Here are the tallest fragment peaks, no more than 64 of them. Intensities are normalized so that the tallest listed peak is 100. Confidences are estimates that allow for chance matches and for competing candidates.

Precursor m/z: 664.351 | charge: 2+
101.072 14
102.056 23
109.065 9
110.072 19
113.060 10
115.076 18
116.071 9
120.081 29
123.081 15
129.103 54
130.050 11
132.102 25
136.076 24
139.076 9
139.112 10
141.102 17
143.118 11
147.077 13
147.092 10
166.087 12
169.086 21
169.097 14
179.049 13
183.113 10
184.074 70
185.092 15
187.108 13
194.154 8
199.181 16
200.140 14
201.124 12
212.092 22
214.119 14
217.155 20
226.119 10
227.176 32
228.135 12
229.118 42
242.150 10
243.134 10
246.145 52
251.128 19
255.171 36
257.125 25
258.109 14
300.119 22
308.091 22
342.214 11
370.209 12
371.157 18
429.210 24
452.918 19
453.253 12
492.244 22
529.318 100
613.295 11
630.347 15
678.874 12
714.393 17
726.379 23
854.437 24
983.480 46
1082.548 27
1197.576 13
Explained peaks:
| m/z | ion |
|---|---|
| 132.10 | y1 |
| 246.15 | y2 |
| 200.14 | b2 |
| 429.21 | b4 |
| 613.30 | b6 |
| 726.38 | b7 |
| 854.44 | b8 |
| 983.48 | b9 |
| 492.24 | b9^2 |
| 1082.55 | b10 |
| 228.14 | y2-H2O |
| 229.12 | y2-NH3 |
| 183.11 | b2-NH3 |
| 300.12 | int(DPS) |
| 101.07 | imm Q |
| 102.06 | imm E |
Assignment: KANDPSLQEVNL, near certain
Modifications: none
Molecular formula: C56H94N16O21
Calculated monoisotopic mass: 1326.6779 Da
Share of listed intensity explained: 30%
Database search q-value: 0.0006
Precursor neutral mass: 1326.687 Da
Stretches of unproven order: K1-A2, N3-D4, P5-S6

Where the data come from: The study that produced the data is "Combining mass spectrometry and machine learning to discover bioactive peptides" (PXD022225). The sample was sourced from Mus musculus. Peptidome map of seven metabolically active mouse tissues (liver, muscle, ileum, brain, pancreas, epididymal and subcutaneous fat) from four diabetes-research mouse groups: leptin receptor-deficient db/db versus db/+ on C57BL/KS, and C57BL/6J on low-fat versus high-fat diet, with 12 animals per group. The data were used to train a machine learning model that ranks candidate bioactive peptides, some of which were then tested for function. The sample: material: brain; strain: C57BL/KS; genotype: Lepr db/+; health: lean control; time: age 15 weeks. Was there a digestion step? No, the peptides were measured without protease treatment. The method of fragmentation was HCD.